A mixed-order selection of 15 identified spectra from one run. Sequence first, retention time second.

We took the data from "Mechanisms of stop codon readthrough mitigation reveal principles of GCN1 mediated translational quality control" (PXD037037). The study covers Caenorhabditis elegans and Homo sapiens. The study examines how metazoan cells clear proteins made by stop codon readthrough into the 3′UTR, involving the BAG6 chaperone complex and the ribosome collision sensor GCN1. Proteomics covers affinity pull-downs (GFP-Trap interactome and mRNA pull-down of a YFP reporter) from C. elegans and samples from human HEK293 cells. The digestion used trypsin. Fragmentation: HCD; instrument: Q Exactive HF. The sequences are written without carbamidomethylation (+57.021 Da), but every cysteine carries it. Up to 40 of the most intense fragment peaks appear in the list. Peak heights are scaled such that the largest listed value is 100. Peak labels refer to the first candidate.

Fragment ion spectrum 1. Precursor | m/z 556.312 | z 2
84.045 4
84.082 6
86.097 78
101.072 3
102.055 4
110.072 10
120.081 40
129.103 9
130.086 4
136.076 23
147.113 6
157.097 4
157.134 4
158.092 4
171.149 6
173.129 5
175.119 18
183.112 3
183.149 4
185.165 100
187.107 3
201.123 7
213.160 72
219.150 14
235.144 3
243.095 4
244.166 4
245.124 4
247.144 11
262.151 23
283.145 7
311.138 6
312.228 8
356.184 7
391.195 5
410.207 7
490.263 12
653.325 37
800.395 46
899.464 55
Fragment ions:
* 175.12 = y1
* 262.15 = y2
* 391.20 = y3
* 490.26 = y4
* 653.33 = y5
* 800.40 = y6
* 899.46 = y7
* 213.16 = b2
* 312.23 = b3
* 158.09 = y1-NH3
* 245.12 = y2-NH3
* 185.17 = a2
* 219.15 = internal-VF-CO
* 247.14 = internal-VF
* 283.15 = internal-FY-CO
* 311.14 = internal-FY
* 410.21 = internal-VFY
* 84.05 = immonium E-H2O
* 86.10 = immonium L/I
* 102.06 = immonium E
* 120.08 = immonium F
* 136.08 = immonium Y
Top hit: VIVFYVESR (confident, 99%)
Elution time: 105.3 minutes

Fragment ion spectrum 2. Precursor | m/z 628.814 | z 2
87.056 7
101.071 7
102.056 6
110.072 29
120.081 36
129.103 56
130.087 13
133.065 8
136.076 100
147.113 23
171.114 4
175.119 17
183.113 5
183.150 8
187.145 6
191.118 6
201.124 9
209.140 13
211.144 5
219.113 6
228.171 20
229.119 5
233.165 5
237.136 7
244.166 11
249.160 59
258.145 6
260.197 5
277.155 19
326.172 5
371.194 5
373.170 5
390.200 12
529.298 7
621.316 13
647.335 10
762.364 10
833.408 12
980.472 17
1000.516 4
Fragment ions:
* 147.11 = y1
* 390.20 = y3
* 647.34 = y6
* 762.36 = y7
* 833.41 = y8
* 980.47 = y9
* 277.16 = b2
* 129.10 = y1-H2O
* 130.09 = y1-NH3
* 258.15 = y2-H2O
* 373.17 = y3-NH3
* 249.16 = a2
* 171.11 = internal-GI
* 191.12 = internal-FA-CO
* 219.11 = internal-FA
* 87.06 = immonium N
* 102.06 = immonium E
* 120.08 = immonium F
* 136.08 = immonium Y
Top hit: YLFADSGINEK (confident, 99%)
Elution time: 87.4 minutes

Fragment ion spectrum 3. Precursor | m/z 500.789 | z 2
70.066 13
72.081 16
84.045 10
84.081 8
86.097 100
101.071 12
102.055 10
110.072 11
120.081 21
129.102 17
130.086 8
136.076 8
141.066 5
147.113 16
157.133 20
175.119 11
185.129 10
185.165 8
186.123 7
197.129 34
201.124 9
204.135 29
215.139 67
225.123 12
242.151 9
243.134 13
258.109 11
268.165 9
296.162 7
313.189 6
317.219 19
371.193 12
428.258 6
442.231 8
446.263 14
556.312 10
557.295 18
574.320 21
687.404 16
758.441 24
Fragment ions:
* 147.11 = y1
* 204.14 = y2
* 317.22 = y3
* 446.26 = y4
* 574.32 = y5
* 687.40 = y6
* 758.44 = y7
* 243.13 = b2
* 129.10 = y1-H2O
* 130.09 = y1-NH3
* 186.12 = y2-H2O
* 556.31 = y5-H2O
* 557.30 = y5-NH3
* 225.12 = b2-H2O
* 296.16 = b3-H2O
* 102.06 = a1
* 215.14 = a2
* 157.13 = internal-LA-CO
* 185.13 = internal-LA
* 242.15 = internal-LQ
* 258.11 = internal-QE
* 313.19 = internal-ALQ
* 371.19 = internal-LQE
* 442.23 = internal-ALQE
* 84.05 = immonium E-H2O
* 84.08 = immonium K-NH3
* 86.10 = immonium L/I
* 101.07 = immonium Q
Top hit: ELALQELGK (confident, 99%)
Elution time: 87.2 minutes

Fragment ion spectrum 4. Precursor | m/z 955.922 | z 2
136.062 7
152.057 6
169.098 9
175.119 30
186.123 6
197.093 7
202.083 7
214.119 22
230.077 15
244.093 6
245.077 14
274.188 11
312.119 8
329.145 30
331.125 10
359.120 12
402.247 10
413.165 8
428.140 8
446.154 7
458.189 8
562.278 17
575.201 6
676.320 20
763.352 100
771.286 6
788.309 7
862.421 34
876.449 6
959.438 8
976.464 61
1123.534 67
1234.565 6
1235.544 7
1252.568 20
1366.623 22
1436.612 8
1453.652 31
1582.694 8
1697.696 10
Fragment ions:
* 175.12 = y1
* 274.19 = y2
* 402.25 = y3
* 562.28 = y4
* 676.32 = y5
* 763.35 = y6
* 862.42 = y7
* 976.46 = y8
* 1123.53 = y9
* 1252.57 = y10
* 1366.62 = y11
* 1453.65 = y12
* 1582.69 = y13
* 214.12 = b2
* 329.15 = b3
* 458.19 = b4
* 788.31 = b7
* 959.44 = y8-NH3
* 1234.57 = y10-H2O
* 1235.54 = y10-NH3
* 1436.61 = y12-NH3
* 197.09 = b2-NH3
* 312.12 = b3-NH3
* 771.29 = b7-NH3
* 186.12 = a2
* 202.08 = internal-SN
* 230.08 = internal-ND
* 244.09 = internal-NE
* 245.08 = internal-DE
* 331.13 = internal-ESN
* 359.12 = internal-NDE
* 446.15 = internal-NDES
Top hit: VNDESNEFNVSNCQVR (confident, 99%)
Elution time: 68.1 minutes

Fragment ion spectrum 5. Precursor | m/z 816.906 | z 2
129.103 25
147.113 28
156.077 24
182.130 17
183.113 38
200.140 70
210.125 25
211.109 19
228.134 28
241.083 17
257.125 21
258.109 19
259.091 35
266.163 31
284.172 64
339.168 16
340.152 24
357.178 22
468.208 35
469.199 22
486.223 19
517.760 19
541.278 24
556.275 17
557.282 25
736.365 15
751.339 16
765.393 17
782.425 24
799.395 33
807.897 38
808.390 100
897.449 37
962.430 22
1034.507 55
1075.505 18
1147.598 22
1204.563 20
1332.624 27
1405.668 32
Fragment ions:
* 147.11 = y1
* 284.17 = y2
* 541.28 = y4
* 782.43 = y6
* 897.45 = y7
* 1034.51 = y8
* 517.76 = y8²⁺
* 1147.60 = y9
* 1405.67 = y11
* 228.13 = b2
* 357.18 = b3
* 486.22 = b4
* 736.37 = b6
* 129.10 = y1-H2O
* 266.16 = y2-H2O
* 765.39 = y6-NH3
* 210.13 = b2-H2O
* 211.11 = b2-NH3
* 339.17 = b3-H2O
* 340.15 = b3-NH3
* 468.21 = b4-H2O
* 469.20 = b4-NH3
* 962.43 = b8-NH3
* 1075.51 = b9-NH3
* 1204.56 = b10-NH3
* 1332.62 = b11-NH3
* 200.14 = a2
* 807.90 = p-H2O²⁺
* 808.39 = p-NH3²⁺
* 258.11 = internal-EQ
Top hit: QVEELHDQIEQHK (confident, 99%)
Elution time: 35.8 minutes

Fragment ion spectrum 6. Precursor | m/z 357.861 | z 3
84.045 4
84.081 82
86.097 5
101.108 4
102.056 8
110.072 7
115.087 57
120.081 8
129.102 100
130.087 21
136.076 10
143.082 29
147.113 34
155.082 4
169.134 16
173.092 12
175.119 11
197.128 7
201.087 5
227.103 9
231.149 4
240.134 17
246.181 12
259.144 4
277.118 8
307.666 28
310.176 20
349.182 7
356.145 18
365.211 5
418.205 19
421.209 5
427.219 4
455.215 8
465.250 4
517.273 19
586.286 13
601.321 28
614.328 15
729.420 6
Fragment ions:
* 147.11 = y1
* 246.18 = y2
* 601.32 = y5
* 729.42 = y6
* 365.21 = y6²⁺
* 465.25 = y8²⁺
* 143.08 = b2
* 349.18 = b7²⁺
* 129.10 = y1-H2O
* 130.09 = y1-NH3
* 115.09 = a2
* 356.15 = internal-PEE
* 455.22 = internal-PEEV
* 84.05 = immonium E-H2O
* 84.08 = immonium K-NH3
* 101.11 = immonium K
* 102.06 = immonium E
Top hit: AAAEKPEEVK (confident, 99%)
Elution time: 12.9 minutes

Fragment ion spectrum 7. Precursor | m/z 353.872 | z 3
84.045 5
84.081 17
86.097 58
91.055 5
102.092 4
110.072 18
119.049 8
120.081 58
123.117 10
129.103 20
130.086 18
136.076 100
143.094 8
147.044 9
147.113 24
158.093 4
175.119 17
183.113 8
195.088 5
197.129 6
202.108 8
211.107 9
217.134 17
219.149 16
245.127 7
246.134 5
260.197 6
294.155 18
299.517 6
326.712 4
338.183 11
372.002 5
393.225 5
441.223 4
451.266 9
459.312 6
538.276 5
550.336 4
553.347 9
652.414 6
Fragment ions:
* 147.11 = y1
* 260.20 = y2
* 553.35 = y5
* 652.41 = y6
* 326.71 = y6²⁺
* 299.52 = y8³⁺
* 129.10 = y1-H2O
* 130.09 = y1-NH3
* 195.09 = internal-GH
* 217.13 = internal-PF-CO
* 245.13 = internal-PF
* 294.16 = internal-VGH
* 393.23 = internal-VGHV
* 441.22 = internal-FVGH
* 538.28 = internal-PFVGH
* 84.08 = immonium K-NH3
* 86.10 = immonium L/I
* 110.07 = immonium H
* 120.08 = immonium F
* 136.08 = immonium Y
Top hit: YPFVGHVLK (confident, 99%)
Elution time: 82.6 minutes

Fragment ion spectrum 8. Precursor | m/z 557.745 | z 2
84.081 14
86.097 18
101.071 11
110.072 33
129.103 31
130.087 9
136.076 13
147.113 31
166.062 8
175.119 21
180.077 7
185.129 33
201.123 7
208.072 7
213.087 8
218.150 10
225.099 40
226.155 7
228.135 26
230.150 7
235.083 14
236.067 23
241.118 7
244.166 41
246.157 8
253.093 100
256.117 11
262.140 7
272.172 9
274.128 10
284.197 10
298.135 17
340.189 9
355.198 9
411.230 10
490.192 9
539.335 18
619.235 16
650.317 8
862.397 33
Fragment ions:
* 147.11 = y1
* 244.17 = y2
* 650.32 = y5
* 862.40 = y7
* 253.09 = b2
* 129.10 = y1-H2O
* 130.09 = y1-NH3
* 226.16 = y2-H2O
* 355.20 = y3-H2O
* 235.08 = b2-H2O
* 225.10 = a2
* 213.09 = internal-PD
* 490.19 = internal-PDYN
* 619.24 = internal-PDYNE
* 84.08 = immonium K-NH3
* 110.07 = immonium H
* 136.08 = immonium Y
Top hit: DHPDYNEPK (confident, 99%)
Elution time: 16.8 minutes

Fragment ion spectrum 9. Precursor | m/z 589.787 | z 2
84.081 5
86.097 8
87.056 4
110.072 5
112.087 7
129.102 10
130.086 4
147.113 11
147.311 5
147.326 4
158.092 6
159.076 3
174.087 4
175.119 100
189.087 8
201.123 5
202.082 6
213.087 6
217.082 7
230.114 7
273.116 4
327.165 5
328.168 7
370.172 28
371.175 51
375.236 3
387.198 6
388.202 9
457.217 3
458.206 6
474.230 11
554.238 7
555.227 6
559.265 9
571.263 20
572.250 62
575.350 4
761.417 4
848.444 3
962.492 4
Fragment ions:
* 175.12 = y1
* 375.24 = y3
* 575.35 = y5
* 761.42 = y7
* 848.44 = y8
* 962.49 = y9
* 217.08 = b2
* 158.09 = y1-NH3
* 189.09 = a2
* 87.06 = immonium N
* 112.09 = immonium R-NH3
Top hit: SENSGETVVTR (confident, 99%)
Elution time: 22.9 minutes

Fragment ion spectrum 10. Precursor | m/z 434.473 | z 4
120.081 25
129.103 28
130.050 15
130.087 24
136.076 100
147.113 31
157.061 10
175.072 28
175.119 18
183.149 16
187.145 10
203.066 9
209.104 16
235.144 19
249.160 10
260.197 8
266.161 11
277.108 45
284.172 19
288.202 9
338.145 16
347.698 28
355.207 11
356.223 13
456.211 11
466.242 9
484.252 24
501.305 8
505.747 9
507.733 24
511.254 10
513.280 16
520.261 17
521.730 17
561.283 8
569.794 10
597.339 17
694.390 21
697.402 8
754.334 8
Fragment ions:
* 147.11 = y1
* 284.17 = y2
* 355.21 = y3
* 484.25 = y4
* 597.34 = y5
* 694.39 = y6
* 347.70 = y6²⁺
* 203.07 = b2
* 754.33 = b7
* 129.10 = y1-H2O
* 130.09 = y1-NH3
* 266.16 = y2-H2O
* 466.24 = y4-H2O
* 175.07 = a2
* 338.15 = internal-EAH
Top hit: DSEAHLTISSPLEAHK (confident, 99%)
Elution time: 77.7 minutes

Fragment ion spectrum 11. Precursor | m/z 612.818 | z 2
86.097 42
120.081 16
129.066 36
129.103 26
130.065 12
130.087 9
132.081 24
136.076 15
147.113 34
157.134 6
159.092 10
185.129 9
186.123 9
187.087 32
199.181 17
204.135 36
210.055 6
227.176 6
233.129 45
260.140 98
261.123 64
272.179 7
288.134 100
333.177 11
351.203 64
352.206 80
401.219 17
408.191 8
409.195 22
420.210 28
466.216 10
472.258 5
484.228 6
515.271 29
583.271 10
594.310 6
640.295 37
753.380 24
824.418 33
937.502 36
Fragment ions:
* 147.11 = y1
* 333.18 = y3
* 420.21 = y4
* 583.27 = y5
* 640.30 = y6
* 753.38 = y7
* 824.42 = y8
* 937.50 = y9
* 288.13 = b2
* 401.22 = b3
* 472.26 = b4
* 129.10 = y1-H2O
* 130.09 = y1-NH3
* 260.14 = a2
* 157.13 = internal-LA-CO
* 185.13 = internal-LA
* 86.10 = immonium L/I
* 136.08 = immonium Y
* 159.09 = immonium W
Top hit: TWLAIGYSADK (confident, 99%)
Elution time: 109.8 minutes

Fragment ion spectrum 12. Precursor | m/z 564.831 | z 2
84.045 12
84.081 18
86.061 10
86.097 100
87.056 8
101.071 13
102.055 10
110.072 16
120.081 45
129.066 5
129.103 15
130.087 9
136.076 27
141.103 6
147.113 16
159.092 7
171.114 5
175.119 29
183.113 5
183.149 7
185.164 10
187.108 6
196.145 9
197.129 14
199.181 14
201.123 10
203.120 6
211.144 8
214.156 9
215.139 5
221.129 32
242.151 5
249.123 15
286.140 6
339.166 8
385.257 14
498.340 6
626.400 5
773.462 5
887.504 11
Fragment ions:
* 175.12 = y1
* 385.26 = y3
* 498.34 = y4
* 626.40 = y5
* 773.46 = y6
* 887.50 = y7
* 242.15 = b2
* 339.17 = b3-NH3
* 101.07 = a1
* 214.16 = a2
* 183.15 = internal-IP-CO
* 211.14 = internal-IP
* 84.05 = immonium Q-NH3
* 86.10 = immonium L/I
* 87.06 = immonium N
* 120.08 = immonium F
Top hit: QLNFQIPLR (confident, 99%)
Elution time: 129.9 minutes

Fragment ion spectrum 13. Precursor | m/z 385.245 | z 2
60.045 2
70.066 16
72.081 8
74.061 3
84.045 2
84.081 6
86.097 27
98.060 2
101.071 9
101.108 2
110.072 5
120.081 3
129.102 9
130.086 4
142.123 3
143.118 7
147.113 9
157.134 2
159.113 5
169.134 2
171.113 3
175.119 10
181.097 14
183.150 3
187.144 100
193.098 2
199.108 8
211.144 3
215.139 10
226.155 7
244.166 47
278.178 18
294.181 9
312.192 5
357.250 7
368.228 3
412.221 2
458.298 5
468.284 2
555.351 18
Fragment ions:
* 147.11 = y1
* 244.17 = y2
* 357.25 = y3
* 458.30 = y4
* 555.35 = y5
* 278.18 = y5²⁺
* 215.14 = b2
* 312.19 = b3
* 129.10 = y1-H2O
* 130.09 = y1-NH3
* 226.16 = y2-H2O
* 294.18 = b3-H2O
* 74.06 = a1
* 187.14 = a2
* 171.11 = internal-PT-CO
* 181.10 = internal-PT-H2O
* 183.15 = internal-LP-CO
* 199.11 = internal-PT
* 211.14 = internal-LP
* 70.07 = immonium P
* 84.08 = immonium K-NH3
* 86.10 = immonium L/I
* 101.11 = immonium K
Top hit: TLPTLPK (confident, 98%)
Elution time: 69.2 minutes

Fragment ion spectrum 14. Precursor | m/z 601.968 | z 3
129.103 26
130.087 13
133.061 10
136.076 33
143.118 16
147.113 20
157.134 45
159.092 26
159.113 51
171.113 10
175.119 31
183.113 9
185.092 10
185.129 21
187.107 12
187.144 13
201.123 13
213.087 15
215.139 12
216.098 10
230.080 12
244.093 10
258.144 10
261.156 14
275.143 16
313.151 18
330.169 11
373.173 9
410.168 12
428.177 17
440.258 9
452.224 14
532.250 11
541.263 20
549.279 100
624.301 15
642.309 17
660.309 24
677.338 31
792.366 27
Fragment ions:
* 175.12 = y1
* 452.22 = y3
* 549.28 = y4
* 275.14 = y4²⁺
* 677.34 = y5
* 792.37 = y6
* 213.09 = b2
* 428.18 = b4
* 541.26 = b5
* 642.31 = b6
* 532.25 = y4-NH3
* 660.31 = y5-NH3
* 410.17 = b4-H2O
* 624.30 = b6-H2O
* 185.09 = a2
* 143.12 = internal-GL-CO
* 171.11 = internal-GL
* 183.11 = internal-IS-H2O
* 187.14 = internal-IT-CO
* 201.12 = internal-IS
* 215.14 = internal-IT
* 216.10 = internal-SQ
* 244.09 = internal-DQ
* 258.14 = internal-ISG
* 313.15 = internal-PSQ
* 373.17 = internal-SGLD
* 136.08 = immonium Y
Top hit: DPSQITISGLDQPNYR (confident, 99%)
Elution time: 109.2 minutes

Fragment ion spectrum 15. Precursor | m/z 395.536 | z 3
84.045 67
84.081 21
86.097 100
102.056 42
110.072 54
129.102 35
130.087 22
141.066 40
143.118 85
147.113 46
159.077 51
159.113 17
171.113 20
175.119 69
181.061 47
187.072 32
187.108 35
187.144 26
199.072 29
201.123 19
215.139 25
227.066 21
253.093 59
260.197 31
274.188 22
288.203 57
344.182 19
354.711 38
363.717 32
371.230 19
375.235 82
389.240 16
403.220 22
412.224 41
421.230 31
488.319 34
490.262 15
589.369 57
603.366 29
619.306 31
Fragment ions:
* 175.12 = y1
* 274.19 = y2
* 375.24 = y3
* 488.32 = y4
* 589.37 = y5
* 363.72 = y6²⁺
* 421.23 = y7²⁺
* 354.71 = y6-H2O²⁺
* 412.22 = y7-H2O²⁺
* 227.07 = b2-H2O
* 102.06 = a1
* 187.14 = internal-TI-CO
* 201.12 = internal-TV
* 215.14 = internal-TI
* 253.09 = internal-DH
* 84.05 = immonium E-H2O
* 86.10 = immonium L/I
* 110.07 = immonium H
Top hit: EDVDHTITVR (confident, 99%)
Elution time: 42.2 minutes